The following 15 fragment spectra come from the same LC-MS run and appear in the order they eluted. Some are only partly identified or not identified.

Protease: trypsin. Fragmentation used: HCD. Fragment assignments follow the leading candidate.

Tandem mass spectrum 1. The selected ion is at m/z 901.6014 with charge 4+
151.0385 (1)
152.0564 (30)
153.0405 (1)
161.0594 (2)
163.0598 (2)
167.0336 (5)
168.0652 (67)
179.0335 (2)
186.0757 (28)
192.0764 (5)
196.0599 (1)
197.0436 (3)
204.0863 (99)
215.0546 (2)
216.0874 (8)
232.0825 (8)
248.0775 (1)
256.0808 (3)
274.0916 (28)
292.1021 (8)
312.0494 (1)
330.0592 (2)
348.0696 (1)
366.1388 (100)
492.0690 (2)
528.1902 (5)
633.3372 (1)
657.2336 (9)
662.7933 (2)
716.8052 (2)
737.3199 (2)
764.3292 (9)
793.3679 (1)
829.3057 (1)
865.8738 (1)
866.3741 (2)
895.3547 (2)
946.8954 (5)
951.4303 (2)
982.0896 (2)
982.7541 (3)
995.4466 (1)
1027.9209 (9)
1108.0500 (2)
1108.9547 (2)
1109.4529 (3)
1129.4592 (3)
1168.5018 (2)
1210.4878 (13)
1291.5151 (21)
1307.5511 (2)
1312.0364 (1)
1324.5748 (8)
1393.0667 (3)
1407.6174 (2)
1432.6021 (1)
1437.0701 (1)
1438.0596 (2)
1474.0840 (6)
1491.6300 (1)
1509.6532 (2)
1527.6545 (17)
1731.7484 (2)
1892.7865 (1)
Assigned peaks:
  633.3372 y5
  793.3679 y6 +C[Carbamidomethyl]
  995.4466 y8 +AM
  829.3057 b8
  168.0652 ox HexNAc-2H2O
  186.0757 ox HexNAc-H2O
  204.0863 ox HexNAc
  274.0916 ox NeuAc-H2O
  292.1021 ox NeuAc
  366.1388 ox HexHexNAc
  528.1902 ox Hex2HexNAc
  657.2336 ox HexHexNAcNeuAc
  662.7933 Y0++
  764.3292 Y1++
  865.8738 Y2++
  946.8954 Y3++
  1027.9209 Y4++
  1108.9547 Y5++
  1324.5748 Y0
  1527.6545 Y1
  1892.7865 Y3
  866.3741 Y2++ 13C
  1109.4529 Y5++ 13C
Assignment: N[Glycan:HexNAc5Hex6NeuAc1]GSAAMC[Carbamidomethyl]HFTTK
Assignment confidence: 90%
Measured neutral mass: 3602.376 Da

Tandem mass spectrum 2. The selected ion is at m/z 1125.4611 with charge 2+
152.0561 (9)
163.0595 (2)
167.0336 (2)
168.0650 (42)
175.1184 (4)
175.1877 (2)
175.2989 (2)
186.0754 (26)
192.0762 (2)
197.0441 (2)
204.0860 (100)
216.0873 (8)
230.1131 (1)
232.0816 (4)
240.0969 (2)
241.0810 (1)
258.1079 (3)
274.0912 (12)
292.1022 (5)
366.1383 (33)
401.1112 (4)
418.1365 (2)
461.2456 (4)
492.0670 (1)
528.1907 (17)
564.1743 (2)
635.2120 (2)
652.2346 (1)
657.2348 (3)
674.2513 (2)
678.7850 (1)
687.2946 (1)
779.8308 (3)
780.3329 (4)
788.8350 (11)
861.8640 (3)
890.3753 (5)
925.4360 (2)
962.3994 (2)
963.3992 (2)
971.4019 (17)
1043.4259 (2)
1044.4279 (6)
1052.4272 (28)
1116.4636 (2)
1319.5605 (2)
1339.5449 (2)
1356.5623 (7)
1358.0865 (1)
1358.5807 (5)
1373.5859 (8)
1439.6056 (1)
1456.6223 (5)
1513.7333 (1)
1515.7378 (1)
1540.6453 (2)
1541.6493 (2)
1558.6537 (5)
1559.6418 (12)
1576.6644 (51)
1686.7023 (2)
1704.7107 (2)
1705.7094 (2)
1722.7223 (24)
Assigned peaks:
  175.1184 y1 +R
  461.2456 y4 +GTQ
  258.1079 b2 +QE
  418.1365 b3 +C[Carbamidomethyl]
  652.2346 b5 +YA
  240.0969 b2-H2O
  241.0810 b2-NH3
  401.1112 b3-NH3
  564.1743 b4-NH3
  635.2120 b5-NH3
  230.1131 a2
  168.0650 ox HexNAc-2H2O
  186.0754 ox HexNAc-H2O
  204.0860 ox HexNAc
  366.1383 ox HexHexNAc
  528.1907 ox Hex2HexNAc
  687.2946 Y0++
  788.8350 Y1++
  861.8640 Y1+Fuc++
  890.3753 Y2++
  963.3992 Y2+Fuc++
  971.4019 Y3++
  1052.4272 Y4++
  1373.5859 Y0
  1576.6644 Y1
  1722.7223 Y1+Fuc
Assignment: QEC[Carbamidomethyl]YAFNGTQR, glycosylated (about 876 Da of glycan, composition uncertain)
Assignment confidence: 90%
Measured neutral mass: 2248.908 Da

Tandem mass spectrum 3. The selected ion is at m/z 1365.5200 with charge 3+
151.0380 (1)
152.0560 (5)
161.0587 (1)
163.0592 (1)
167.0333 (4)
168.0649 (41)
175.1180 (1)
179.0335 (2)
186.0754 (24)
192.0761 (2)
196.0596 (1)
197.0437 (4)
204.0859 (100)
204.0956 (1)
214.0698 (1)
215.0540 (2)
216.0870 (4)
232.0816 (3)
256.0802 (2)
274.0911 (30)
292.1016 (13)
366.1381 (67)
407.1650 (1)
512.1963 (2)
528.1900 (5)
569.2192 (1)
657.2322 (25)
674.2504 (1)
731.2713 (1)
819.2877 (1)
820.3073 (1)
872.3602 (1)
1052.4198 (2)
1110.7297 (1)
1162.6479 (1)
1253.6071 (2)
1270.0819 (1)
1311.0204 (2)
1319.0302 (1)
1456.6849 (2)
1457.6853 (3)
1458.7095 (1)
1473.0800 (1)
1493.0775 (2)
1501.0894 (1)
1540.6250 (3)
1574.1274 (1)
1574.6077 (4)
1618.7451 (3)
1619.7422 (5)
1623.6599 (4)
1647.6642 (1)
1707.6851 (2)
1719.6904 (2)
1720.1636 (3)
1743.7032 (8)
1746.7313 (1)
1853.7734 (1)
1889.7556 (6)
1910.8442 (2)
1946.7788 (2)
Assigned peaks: -
Assignment: unknown
Measured neutral mass: 4093.538 Da

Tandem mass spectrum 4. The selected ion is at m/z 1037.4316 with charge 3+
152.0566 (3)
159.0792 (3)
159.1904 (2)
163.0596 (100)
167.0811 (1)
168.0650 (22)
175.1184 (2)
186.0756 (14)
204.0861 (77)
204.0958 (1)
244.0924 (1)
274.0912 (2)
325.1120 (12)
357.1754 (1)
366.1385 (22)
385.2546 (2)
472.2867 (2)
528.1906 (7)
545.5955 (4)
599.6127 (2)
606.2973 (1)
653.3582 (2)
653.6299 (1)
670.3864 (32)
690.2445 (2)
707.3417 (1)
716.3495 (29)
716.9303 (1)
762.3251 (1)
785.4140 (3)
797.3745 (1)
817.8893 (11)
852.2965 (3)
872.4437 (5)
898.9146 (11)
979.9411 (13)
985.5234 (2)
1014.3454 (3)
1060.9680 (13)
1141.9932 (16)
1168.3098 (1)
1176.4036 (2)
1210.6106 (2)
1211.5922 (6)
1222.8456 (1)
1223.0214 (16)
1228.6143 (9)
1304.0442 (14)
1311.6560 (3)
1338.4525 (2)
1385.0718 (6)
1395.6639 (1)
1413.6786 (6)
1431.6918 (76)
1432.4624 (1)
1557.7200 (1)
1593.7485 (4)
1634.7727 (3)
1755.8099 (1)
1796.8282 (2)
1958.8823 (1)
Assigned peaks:
  175.1184 y1 +R
  385.2546 y3 +PL
  472.2867 y4 +S
  670.3864 y6 +PT
  785.4140 y7 +D
  872.4437 y8 +S
  985.5234 y9 +I
  244.0924 b2 +EN
  357.1754 b3 +I
  653.3582 y6-NH3
  168.0650 ox HexNAc-2H2O
  186.0756 ox HexNAc-H2O
  204.0861 ox HexNAc
  274.0912 ox NeuAc-H2O
  366.1385 ox HexHexNAc
  528.1906 ox Hex2HexNAc
  545.5955 Y2+++
  599.6127 Y3+++
  653.6299 Y4+++
  716.3495 Y1++
  817.8893 Y2++
  898.9146 Y3++
  979.9411 Y4++
  1060.9680 Y5++
  1228.6143 Y0
  1431.6918 Y1
  1634.7727 Y2
  1796.8282 Y3
  1958.8823 Y4
Assignment: ENISDPTSPLR with an N-glycan of about 1882 Da, composition not settled
Assignment confidence: 90%
Measured neutral mass: 3109.273 Da

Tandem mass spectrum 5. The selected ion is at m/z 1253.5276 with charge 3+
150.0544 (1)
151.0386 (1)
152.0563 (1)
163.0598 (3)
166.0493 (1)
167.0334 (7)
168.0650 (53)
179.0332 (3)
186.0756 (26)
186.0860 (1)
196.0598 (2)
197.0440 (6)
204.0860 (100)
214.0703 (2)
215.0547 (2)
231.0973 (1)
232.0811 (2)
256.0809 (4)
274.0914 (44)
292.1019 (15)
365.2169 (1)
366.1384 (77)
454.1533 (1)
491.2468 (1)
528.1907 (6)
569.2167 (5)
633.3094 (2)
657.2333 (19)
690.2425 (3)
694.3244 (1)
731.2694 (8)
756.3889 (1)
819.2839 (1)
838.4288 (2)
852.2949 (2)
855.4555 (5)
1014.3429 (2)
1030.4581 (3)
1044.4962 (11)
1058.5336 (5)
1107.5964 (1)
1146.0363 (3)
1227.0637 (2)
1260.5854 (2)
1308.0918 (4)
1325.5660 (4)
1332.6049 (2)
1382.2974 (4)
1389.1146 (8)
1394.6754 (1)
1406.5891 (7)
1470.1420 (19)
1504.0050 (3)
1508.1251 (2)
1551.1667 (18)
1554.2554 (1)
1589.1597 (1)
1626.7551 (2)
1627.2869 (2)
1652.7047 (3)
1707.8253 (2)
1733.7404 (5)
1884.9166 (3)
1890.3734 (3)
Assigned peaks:
  491.2468 y4
  855.4555 y8
  186.0860 b2 +GQ
  756.3889 b7
  1030.4581 b9 +NC[Carbamidomethyl]
  1394.6754 b13
  838.4288 y8-NH3
  168.0650 ox HexNAc-2H2O
  186.0756 ox HexNAc-H2O
  204.0860 ox HexNAc
  274.0914 ox NeuAc-H2O
  292.1019 ox NeuAc
  366.1384 ox HexHexNAc
  528.1907 ox Hex2HexNAc
  657.2333 ox HexHexNAcNeuAc
  1044.4962 Y1++
  1146.0363 Y2++
  1227.0637 Y3++
  1308.0918 Y4++
  1389.1146 Y5++
  1884.9166 Y0
  231.0973 internal TE
  365.2169 internal PPAV
Assignment: GQTEIQVNC[Carbamidomethyl]PPAVTEN[Glycan:HexNAc3Hex6NeuAc1]K picked at isotope +1
Assignment confidence: 90%
Measured neutral mass: 3757.561 Da (M+1 peak)

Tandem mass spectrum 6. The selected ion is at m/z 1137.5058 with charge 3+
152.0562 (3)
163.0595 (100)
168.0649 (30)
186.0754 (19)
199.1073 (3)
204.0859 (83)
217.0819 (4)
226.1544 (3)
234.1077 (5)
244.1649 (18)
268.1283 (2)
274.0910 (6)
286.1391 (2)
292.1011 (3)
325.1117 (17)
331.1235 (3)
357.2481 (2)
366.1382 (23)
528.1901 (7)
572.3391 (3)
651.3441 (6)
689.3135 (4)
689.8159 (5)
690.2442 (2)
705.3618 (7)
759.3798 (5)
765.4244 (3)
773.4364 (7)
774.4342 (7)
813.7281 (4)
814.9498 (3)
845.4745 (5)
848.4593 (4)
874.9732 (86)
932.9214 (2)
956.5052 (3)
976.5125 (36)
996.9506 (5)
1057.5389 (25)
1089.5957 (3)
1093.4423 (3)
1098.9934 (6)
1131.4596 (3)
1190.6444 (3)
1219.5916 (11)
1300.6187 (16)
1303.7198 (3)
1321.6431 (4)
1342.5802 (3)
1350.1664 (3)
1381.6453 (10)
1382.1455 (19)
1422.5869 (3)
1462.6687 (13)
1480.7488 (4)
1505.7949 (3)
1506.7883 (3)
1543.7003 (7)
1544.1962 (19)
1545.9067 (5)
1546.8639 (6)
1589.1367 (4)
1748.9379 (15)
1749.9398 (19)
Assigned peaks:
  244.1649 y2 +PK
  357.2481 y3 +L
  572.3391 y5 +SQ
  774.4342 y7 +TT
  845.4745 y8 +A
  976.5125 y9 +M
  1089.5957 y10 +L
  1190.6444 y11 +T
  1303.7198 y12 +L
  226.1544 y2-H2O
  168.0649 ox HexNAc-2H2O
  186.0754 ox HexNAc-H2O
  204.0859 ox HexNAc
  366.1382 ox HexHexNAc
  528.1901 ox Hex2HexNAc
  651.3441 Y2+++
  705.3618 Y3+++
  759.3798 Y4+++
  773.4364 Y0++
  874.9732 Y1++
  1057.5389 Y3++
  1219.5916 Y5++
  1748.9379 Y1
  1749.9398 Y1 13C
Assignment: KNLTLMATTSQLPK, glycosylated (about 1865 Da of glycan, composition uncertain)
Assignment confidence: 90%
Measured neutral mass: 3409.496 Da

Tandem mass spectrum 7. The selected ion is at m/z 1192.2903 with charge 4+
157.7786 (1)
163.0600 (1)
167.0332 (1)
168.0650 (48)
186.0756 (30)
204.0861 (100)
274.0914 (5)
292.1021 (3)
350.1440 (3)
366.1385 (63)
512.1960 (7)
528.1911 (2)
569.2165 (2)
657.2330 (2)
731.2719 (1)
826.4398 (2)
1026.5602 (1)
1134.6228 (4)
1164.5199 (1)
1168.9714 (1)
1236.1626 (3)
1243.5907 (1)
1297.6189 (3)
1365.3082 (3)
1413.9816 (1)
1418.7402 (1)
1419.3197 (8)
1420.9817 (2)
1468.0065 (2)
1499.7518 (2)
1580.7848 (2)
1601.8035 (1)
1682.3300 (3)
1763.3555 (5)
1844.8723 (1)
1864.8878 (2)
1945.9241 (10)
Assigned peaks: -
Assignment: no reliable match
Measured neutral mass: 4765.132 Da

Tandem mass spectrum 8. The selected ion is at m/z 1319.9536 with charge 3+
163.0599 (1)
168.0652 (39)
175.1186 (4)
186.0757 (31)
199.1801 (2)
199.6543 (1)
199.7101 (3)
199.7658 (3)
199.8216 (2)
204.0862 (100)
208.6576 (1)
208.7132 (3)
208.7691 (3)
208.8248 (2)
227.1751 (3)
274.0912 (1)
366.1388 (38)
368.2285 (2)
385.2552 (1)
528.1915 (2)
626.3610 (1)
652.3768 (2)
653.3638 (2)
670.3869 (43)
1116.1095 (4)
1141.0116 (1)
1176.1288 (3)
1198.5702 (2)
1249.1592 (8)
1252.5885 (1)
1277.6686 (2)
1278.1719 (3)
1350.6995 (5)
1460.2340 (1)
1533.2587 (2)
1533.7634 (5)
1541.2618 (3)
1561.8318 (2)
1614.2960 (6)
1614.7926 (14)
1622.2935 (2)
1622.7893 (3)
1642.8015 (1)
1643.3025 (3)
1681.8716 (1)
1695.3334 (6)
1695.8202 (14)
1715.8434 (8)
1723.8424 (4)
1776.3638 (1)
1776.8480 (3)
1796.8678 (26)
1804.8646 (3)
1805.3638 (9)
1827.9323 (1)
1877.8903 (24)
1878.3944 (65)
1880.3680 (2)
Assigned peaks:
  175.1186 y1 +R
  385.2552 y3 +PL
  670.3869 y6 +PTS
  227.1751 b2 +II
  368.2285 y3-NH3
  652.3768 y6-H2O
  653.3638 y6-NH3
  199.1801 a2
  168.0652 ox HexNAc-2H2O
  186.0757 ox HexNAc-H2O
  204.0862 ox HexNAc
  366.1388 ox HexHexNAc
  528.1915 ox Hex2HexNAc
  1176.1288 Y1++
  1249.1592 Y1+Fuc++
  1277.6686 Y2++
  1350.6995 Y2+Fuc++
  1278.1719 Y2++ 13C
Assignment: IIVPLNNREN[Glycan:HexNAc5Hex4Fuc1]ISDPTSPLR
Assignment confidence: 90%
Measured neutral mass: 3956.839 Da

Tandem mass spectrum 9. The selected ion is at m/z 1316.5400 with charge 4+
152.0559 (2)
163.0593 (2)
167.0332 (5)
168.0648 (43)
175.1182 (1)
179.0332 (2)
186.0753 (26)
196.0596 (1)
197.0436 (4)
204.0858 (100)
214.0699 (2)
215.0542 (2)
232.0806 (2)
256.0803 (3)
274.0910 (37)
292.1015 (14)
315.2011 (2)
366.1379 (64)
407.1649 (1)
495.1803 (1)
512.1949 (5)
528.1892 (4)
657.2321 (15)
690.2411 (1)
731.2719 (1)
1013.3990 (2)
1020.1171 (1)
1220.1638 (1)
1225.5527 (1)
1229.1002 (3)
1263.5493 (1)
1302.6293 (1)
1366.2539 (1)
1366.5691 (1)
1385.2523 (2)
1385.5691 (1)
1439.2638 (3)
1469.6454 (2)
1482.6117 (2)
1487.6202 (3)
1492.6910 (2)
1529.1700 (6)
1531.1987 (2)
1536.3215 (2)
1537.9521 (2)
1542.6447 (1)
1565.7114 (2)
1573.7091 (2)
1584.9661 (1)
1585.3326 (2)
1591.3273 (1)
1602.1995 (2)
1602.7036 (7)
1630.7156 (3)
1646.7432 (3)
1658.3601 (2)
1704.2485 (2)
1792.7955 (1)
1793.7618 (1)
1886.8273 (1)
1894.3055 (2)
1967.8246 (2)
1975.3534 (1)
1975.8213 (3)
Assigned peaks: -
Assignment: none found
Measured neutral mass: 5262.131 Da

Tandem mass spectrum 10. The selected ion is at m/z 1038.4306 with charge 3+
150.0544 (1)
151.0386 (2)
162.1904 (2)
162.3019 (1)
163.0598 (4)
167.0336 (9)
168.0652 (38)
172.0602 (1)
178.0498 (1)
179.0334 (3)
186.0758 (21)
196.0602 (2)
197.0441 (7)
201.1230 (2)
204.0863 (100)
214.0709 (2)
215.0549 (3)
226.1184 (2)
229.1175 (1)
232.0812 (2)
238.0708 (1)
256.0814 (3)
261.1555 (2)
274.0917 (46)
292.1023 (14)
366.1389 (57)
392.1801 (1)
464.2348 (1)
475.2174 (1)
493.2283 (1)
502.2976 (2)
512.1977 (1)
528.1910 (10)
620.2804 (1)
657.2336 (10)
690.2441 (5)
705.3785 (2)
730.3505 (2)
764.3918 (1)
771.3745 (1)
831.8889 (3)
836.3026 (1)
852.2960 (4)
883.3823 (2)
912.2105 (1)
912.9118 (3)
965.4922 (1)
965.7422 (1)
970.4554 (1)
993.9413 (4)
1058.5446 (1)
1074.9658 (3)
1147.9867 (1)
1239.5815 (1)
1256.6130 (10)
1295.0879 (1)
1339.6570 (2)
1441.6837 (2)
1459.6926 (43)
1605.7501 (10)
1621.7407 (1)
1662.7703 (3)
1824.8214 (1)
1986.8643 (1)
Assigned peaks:
  261.1555 y2 +NK
  502.2976 y5 +GAL
  764.3918 y7 +FD
  229.1175 b2 +DI
  392.1801 b3 +Y
  493.2283 b4 +T
  883.3823 b8
  475.2174 b4-H2O
  201.1230 a2
  168.0652 ox HexNAc-2H2O
  186.0758 ox HexNAc-H2O
  204.0863 ox HexNAc
  274.0917 ox NeuAc-H2O
  292.1023 ox NeuAc
  366.1389 ox HexHexNAc
  512.1977 ox HexHexNAcFuc
  528.1910 ox Hex2HexNAc
  657.2336 ox HexHexNAcNeuAc
  730.3505 Y1++
  831.8889 Y2++
  912.9118 Y3++
  993.9413 Y4++
  1074.9658 Y5++
  1256.6130 Y0
  1459.6926 Y1
  1605.7501 Y1+Fuc
  1662.7703 Y2
  1824.8214 Y3
  1986.8643 Y4
Assignment: DIYTFDGALN[Glycan:HexNAc3Hex5Fuc1NeuAc1]K
Assignment confidence: 90%
Measured neutral mass: 3112.270 Da

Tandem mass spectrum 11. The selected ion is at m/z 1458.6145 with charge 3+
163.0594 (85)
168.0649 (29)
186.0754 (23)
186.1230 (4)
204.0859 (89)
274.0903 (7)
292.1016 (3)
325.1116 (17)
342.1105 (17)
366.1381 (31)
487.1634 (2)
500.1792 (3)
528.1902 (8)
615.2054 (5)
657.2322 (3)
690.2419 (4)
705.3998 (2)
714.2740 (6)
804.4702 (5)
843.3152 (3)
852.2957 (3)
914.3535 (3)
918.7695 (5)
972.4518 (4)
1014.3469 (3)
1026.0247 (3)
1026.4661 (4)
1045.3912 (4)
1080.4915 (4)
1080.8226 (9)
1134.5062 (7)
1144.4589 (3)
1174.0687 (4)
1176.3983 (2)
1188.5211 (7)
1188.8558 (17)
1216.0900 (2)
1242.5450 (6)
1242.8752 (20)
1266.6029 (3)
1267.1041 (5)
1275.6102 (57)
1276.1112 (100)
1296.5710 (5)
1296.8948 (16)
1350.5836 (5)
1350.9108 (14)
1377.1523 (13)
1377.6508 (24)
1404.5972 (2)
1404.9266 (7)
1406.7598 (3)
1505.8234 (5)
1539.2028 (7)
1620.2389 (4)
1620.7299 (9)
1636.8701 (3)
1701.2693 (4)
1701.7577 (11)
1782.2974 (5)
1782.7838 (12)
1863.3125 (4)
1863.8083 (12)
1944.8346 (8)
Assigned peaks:
  342.1105 y2 +C[Carbamidomethyl]Y
  500.1792 y4 +GT
  615.2054 y5 +D
  714.2740 y6 +V
  843.3152 y7 +E
  914.3535 y8 +A
  1045.3912 y9 +M
  1144.4589 y10 +V
  705.3998 b7
  804.4702 b8 +V
  1863.8083 y17-NH3
  168.0649 ox HexNAc-2H2O
  186.0754 ox HexNAc-H2O
  204.0859 ox HexNAc
  366.1381 ox HexHexNAc
  528.1902 ox Hex2HexNAc
  972.4518 Y3+++
  1026.4661 Y4+++
  1080.4915 Y5+++
  1174.0687 Y0++
  1275.6102 Y1++
  1377.1523 Y2++
  1539.2028 Y4++
  1620.2389 Y5++
  186.1230 internal GK
  1080.8226 Y5+++ 13C
  1276.1112 Y1++ 13C
  1377.6508 Y2++ 13C
  1620.7299 Y5++ 13C
Assignment: LAGKPTHVNVSVVMAEVDGTC[Carbamidomethyl]Y plus an N-glycan near 2027 Da; its composition is open
Assignment confidence: 90%
Measured neutral mass: 4372.822 Da

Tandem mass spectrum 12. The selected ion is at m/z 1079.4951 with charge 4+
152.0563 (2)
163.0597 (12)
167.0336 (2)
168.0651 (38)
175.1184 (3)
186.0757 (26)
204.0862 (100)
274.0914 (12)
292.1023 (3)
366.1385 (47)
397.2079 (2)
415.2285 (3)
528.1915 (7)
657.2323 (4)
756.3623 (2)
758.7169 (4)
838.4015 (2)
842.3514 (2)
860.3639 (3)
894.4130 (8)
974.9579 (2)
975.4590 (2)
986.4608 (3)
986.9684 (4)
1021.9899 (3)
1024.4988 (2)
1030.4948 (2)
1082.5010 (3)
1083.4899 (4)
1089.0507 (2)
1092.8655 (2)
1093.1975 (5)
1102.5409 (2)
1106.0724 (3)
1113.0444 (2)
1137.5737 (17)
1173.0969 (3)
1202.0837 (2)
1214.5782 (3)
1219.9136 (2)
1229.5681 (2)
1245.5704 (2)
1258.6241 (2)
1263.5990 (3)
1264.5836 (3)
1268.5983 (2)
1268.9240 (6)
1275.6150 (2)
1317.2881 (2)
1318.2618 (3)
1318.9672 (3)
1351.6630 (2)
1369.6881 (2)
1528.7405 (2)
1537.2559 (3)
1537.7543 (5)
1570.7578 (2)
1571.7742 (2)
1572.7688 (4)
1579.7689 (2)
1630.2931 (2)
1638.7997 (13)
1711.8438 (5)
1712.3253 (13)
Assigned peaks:
  175.1184 y1 +R
  838.4015 y15++
  974.9579 y17++ +SW
  1024.4988 y18++ +V
  1102.5409 y20++ +GV
  1202.0837 y22++ +QA
  1258.6241 y23++ +L
  1351.6630 y24++ +W
  168.0651 ox HexNAc-2H2O
  186.0757 ox HexNAc-H2O
  204.0862 ox HexNAc
  366.1385 ox HexHexNAc
  528.1915 ox Hex2HexNAc
  1092.8655 Y1+++
  1214.5782 Y3+++
  1268.5983 Y4+++
  1537.2559 Y0++
  1638.7997 Y1++
  975.4590 y17++ 13C
  1093.1975 Y1+++ 13C
  1268.9240 Y4+++ 13C
  1537.7543 Y0++ 13C
Assignment: VNGTWLQAGVVSWGEGC[Carbamidomethyl]AQPNRPGIYTR plus an N-glycan near 1241 Da; its composition is open
Assignment confidence: 90%
Measured neutral mass: 4313.951 Da

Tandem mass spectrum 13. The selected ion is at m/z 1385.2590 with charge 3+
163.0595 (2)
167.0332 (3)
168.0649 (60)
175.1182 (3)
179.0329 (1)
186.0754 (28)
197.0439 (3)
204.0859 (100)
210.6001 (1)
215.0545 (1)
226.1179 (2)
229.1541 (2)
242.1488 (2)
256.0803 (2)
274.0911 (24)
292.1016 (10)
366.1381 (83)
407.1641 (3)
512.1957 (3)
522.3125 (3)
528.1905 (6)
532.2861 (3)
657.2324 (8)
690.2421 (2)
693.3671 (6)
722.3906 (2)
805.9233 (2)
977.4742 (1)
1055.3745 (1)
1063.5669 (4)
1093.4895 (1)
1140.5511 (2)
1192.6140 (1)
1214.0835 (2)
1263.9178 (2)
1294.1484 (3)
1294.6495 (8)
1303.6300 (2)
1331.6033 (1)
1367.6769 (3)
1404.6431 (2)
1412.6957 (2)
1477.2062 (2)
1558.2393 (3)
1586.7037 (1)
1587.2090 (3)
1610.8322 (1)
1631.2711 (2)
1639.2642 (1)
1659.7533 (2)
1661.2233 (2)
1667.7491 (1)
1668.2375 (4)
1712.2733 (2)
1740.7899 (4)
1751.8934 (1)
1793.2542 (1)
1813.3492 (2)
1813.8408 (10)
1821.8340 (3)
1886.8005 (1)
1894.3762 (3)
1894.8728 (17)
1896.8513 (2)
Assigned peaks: -
Assignment: none found
Measured neutral mass: 4152.755 Da

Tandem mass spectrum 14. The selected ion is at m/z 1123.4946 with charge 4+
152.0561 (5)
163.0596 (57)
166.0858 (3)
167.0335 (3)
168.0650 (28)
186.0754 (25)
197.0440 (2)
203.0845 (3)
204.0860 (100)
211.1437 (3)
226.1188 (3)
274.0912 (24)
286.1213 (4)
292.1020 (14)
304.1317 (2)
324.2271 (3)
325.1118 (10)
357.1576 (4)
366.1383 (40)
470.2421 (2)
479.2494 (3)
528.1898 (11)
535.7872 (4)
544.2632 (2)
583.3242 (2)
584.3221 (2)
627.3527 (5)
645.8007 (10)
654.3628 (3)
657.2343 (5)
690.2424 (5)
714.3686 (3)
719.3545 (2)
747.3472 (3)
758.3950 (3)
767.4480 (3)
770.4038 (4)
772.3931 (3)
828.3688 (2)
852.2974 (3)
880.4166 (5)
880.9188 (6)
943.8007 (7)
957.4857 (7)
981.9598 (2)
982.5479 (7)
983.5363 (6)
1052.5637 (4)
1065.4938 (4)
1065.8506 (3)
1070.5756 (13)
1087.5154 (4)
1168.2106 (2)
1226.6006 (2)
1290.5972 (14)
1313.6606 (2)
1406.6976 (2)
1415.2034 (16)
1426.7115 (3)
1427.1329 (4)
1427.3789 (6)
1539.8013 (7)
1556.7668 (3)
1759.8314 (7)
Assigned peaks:
  1087.5154 y10
  544.2632 y10++
  1556.7668 y15
  203.0845 b2 +MA
  304.1317 b3 +T
  627.3527 b6 +PLL
  758.3950 b7 +M
  957.4857 b9 +QA
  1070.5756 b10 +L
  1426.7115 b14
  1539.8013 b15 +L
  286.1213 b3-H2O
  1052.5637 b10-H2O
  168.0650 ox HexNAc-2H2O
  186.0754 ox HexNAc-H2O
  204.0860 ox HexNAc
  366.1383 ox HexHexNAc
  528.1898 ox Hex2HexNAc
  880.4166 Y5++++
  943.8007 Y1+++
  1313.6606 Y0++
  1415.2034 Y1++
  1759.8314 Y5++
  211.1437 internal PL
  226.1188 internal PQ
  324.2271 internal PLL
  357.1576 internal PMGA
  470.2421 internal PMGAL
  583.3242 internal PLLMQ
  654.3628 internal PLLMQA
Assignment: MATPLLMQALPMGALPQGPM[Oxidation]QNATK with an N-glycan of about 1865 Da, composition not settled
Assignment confidence: 90%
Measured neutral mass: 4489.949 Da

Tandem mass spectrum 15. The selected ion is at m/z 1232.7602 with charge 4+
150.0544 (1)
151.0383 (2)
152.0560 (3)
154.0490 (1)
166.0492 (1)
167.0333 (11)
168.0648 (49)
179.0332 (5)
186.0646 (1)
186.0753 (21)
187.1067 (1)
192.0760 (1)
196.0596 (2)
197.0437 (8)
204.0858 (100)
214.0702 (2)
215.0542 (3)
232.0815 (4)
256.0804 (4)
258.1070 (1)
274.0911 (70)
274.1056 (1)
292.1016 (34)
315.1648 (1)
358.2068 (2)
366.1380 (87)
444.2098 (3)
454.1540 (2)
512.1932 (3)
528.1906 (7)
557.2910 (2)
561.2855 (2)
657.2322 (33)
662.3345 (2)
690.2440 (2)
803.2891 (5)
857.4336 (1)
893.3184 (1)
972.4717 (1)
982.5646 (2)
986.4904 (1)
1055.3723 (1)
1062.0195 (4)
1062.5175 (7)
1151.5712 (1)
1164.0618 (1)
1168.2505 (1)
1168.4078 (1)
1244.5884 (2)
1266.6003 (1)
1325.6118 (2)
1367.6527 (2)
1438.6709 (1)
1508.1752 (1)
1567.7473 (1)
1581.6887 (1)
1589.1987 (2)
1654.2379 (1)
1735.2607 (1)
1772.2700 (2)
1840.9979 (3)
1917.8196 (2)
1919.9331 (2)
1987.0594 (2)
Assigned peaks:
  358.2068 y3 +PNK
  187.1067 b2 +SV
  315.1648 b3 +Q
  444.2098 b4 +E
  557.2910 b5 +I
  857.4336 b8 +QAT
  1151.5712 b10 +FF
  986.4904 b9-H2O
  168.0648 ox HexNAc-2H2O
  186.0753 ox HexNAc-H2O
  204.0858 ox HexNAc
  274.0911 ox NeuAc-H2O
  292.1016 ox NeuAc
  366.1380 ox HexHexNAc
  512.1932 ox HexHexNAcFuc
  528.1906 ox Hex2HexNAc
  657.2322 ox HexHexNAcNeuAc
  1062.0195 Y1++
  1244.5884 Y3++
  1325.6118 Y4++
  1919.9331 Y0
  258.1070 internal QE
  1062.5175 Y1++ 13C
Assignment: SVQEIQATFFYFTPN[Glycan:HexNAc5Hex6Fuc1NeuAc3]K picked at isotope +1
Assignment confidence: 90%
Measured neutral mass: 4927.012 Da (M+1 peak)